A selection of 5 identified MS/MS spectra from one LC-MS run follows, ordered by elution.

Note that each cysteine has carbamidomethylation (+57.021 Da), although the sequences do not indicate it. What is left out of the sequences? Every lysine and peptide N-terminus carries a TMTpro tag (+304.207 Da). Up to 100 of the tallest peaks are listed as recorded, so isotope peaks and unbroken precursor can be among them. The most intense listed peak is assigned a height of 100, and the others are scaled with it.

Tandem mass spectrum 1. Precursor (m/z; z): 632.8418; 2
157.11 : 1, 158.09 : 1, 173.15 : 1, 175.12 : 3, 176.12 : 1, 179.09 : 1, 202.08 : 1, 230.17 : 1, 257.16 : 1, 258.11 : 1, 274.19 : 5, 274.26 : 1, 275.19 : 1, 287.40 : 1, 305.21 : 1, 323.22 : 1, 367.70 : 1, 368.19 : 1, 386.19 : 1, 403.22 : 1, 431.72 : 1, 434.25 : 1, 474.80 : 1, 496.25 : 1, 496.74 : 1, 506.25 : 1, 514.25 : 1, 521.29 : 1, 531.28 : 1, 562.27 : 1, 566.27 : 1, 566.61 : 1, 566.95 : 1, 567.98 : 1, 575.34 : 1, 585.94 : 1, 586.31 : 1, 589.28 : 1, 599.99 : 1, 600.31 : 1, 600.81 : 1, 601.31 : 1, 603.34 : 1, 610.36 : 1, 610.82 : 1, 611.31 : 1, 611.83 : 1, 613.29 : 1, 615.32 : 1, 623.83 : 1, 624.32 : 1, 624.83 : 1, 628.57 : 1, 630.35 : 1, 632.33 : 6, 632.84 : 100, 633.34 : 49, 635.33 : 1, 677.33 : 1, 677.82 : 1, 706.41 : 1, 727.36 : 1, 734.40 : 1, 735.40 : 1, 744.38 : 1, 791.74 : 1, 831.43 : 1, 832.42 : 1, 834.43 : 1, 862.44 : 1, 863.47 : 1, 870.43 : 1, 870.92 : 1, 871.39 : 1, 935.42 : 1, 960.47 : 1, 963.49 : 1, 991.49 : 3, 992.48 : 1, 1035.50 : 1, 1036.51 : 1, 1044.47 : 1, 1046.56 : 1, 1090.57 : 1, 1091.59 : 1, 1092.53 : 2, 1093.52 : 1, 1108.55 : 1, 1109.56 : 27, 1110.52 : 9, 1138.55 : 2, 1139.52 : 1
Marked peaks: 175.12 [y1 +R] | 274.19 [y2 +V] | 403.22 [y3 +E] | 531.28 [y4 +Q] | 630.35 [y5 +V] | 831.43 [y7 +SN] | 434.25 [b1 +E] | 521.29 [b2 +S] | 635.33 [b3 +N] | 734.40 [b4 +V] | 991.49 [b6 +QE] | 1090.57 [b7 +V] | 157.11 [y1-18] | 158.09 [y1-17] | 257.16 [y2-17] | 386.19 [y3-17] | 514.25 [y4-17] | 727.36 [y6-17] | 706.41 [a4] | 623.83 [parent-18^2] | 624.32 [parent-17^2] | 632.84 [parent^2] | 305.21 [whole tag] | 275.19 [y2 13C] | 633.34 [parent^2 13C] | 735.40 [b4 13C]
Putative peptide: ESNVQEVR
Reliability: 99%
Matched intensity: 72%; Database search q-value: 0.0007; Residues the ladder does not order: none

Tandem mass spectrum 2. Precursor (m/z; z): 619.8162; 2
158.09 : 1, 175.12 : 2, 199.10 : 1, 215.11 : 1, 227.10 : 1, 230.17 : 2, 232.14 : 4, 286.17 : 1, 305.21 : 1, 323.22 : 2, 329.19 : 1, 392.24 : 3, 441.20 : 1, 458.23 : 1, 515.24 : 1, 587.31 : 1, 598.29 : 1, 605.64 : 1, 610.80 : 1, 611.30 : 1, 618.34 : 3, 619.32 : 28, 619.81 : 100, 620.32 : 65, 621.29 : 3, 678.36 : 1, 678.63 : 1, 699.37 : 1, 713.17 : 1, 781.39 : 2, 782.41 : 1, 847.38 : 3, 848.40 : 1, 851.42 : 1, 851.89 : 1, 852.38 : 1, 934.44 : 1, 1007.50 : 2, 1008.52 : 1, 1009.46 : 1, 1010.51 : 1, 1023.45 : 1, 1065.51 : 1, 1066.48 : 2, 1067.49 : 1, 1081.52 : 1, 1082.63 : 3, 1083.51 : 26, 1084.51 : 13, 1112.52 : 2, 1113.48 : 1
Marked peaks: 175.12 [y1 +R] | 232.14 [y2 +G] | 458.23 [y4 +PE] | 847.38 [y7 +PEY] | 392.24 [b1 +S] | 781.39 [b4 +PEY] | 158.09 [y1-17] | 215.11 [y2-17] | 441.20 [y4-17] | 610.80 [parent-18^2] | 611.30 [parent-17^2] | 619.81 [parent^2] | 305.21 [whole tag]
Putative peptide: SPEYPEGR
Reliability: 99%
Matched intensity: 42%; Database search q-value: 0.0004; Residues the ladder does not order: P2-Y4, P5-E6

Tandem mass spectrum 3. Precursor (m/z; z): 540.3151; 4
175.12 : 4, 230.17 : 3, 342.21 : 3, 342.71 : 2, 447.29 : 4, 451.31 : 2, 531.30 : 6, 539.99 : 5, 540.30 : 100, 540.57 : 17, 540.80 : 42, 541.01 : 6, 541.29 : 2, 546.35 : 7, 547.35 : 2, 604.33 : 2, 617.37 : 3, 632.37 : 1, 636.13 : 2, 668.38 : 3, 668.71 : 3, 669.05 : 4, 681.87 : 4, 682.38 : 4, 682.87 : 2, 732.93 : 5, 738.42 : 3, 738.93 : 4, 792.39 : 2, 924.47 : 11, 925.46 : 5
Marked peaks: 175.12 [y1 +R] | 617.37 [y8^2] | 738.42 [y10^2 +LE] | 447.29 [b2 +AA] | 546.35 [b3 +V] | 342.21 [b4^2 +H] | 342.71 [b4^2 13C]
Putative peptide: AAVHLEGKIEQAQR
Reliability: 90%
Matched intensity: 10%; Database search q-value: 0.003; Residues the ladder does not order: A1-A2, L5-E6, G7-Q13

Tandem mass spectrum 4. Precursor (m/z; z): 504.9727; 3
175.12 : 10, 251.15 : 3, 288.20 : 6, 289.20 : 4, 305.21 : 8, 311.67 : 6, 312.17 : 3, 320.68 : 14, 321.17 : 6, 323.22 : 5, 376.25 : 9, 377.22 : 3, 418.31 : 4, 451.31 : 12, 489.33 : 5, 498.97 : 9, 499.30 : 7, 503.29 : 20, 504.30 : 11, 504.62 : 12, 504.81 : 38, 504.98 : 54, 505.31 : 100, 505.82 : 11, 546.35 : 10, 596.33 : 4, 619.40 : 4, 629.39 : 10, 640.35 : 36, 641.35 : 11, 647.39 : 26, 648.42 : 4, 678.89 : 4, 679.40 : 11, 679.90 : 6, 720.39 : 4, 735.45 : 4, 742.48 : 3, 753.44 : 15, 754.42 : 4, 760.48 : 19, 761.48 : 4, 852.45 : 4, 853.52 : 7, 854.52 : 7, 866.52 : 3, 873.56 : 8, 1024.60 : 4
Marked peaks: 175.12 [y1 +R] | 288.20 [y2 +L] | 503.29 [y4 +TN] | 640.35 [y5 +H] | 320.68 [y5^2] | 753.44 [y6 +L] | 377.22 [y6^2] | 866.52 [y7 +L] | 1024.60 [y9 +GT] | 376.25 [b1 +A] | 489.33 [b2 +L] | 546.35 [b3 +G] | 647.39 [b4 +T] | 760.48 [b5 +L] | 873.56 [b6 +L] | 311.67 [y5-18^2] | 629.39 [b4-18] | 742.48 [b5-18] | 498.97 [parent-18^3] | 499.30 [parent-17^3] | 504.98 [parent^3] | 251.15 [internal LH] | 305.21 [whole tag] | 312.17 [y5-18^2 13C] | 641.35 [y5 13C] | 761.48 [b5 13C]
Putative peptide: ALGTLLHTNLR
Reliability: 99%
Matched intensity: 54%; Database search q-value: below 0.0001; Residues the ladder does not order: T8-N9

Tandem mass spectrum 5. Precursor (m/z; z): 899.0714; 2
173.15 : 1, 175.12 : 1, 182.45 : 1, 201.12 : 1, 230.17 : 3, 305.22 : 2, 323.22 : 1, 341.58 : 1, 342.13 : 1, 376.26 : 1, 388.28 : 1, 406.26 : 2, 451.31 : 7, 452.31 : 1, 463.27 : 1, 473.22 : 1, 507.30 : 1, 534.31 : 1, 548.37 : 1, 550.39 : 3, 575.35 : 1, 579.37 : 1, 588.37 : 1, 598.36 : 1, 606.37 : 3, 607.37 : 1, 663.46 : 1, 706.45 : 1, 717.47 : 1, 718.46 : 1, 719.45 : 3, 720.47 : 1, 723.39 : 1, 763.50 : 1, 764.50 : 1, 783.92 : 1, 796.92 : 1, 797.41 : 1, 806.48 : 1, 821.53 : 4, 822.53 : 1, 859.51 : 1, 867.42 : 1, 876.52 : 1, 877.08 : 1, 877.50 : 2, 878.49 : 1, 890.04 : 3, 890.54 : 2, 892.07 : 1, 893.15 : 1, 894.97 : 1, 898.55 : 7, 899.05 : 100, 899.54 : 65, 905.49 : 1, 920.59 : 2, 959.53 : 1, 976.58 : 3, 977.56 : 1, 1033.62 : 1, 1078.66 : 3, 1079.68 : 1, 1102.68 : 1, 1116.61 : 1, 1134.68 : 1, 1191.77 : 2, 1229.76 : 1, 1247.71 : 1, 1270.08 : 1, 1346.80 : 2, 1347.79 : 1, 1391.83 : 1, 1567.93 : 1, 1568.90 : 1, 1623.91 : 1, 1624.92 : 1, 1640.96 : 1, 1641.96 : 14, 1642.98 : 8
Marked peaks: 451.31 [y1 +K] | 550.39 [y2 +V] | 663.46 [y3 +I] | 764.50 [y4 +T] | 821.53 [y5 +G] | 920.59 [y6 +V] | 1078.66 [y8 +SA] | 1191.77 [y9 +I] | 406.26 [b1 +T] | 507.30 [b2 +T] | 606.37 [b3 +V] | 719.45 [b4 +I] | 806.48 [b5 +S] | 976.58 [b7 +AV] | 1033.62 [b8 +G] | 1134.68 [b9 +T] | 1346.80 [b11 +IV] | 588.37 [b3-18] | 859.51 [b6-18] | 1229.76 [b10-18] | 890.04 [parent-18^2] | 201.12 [internal TV] | 452.31 [y1 13C] | 607.37 [b3 13C] | 822.53 [y5 13C] | 890.54 [parent-18^2 13C]
Putative peptide: TTVISAVGTIVK
Reliability: 90%
Matched intensity: 17%; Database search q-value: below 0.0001; Residues the ladder does not order: none

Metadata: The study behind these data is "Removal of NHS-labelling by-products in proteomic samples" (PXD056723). Species in the dataset: Homo sapiens and Bos taurus. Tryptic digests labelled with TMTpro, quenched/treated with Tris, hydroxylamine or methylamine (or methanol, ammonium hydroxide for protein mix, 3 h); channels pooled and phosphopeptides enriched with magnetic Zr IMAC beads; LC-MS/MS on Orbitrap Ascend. enzyme=trypsin. Acquisition details: instrument Orbitrap Ascend, fragmentation HCD.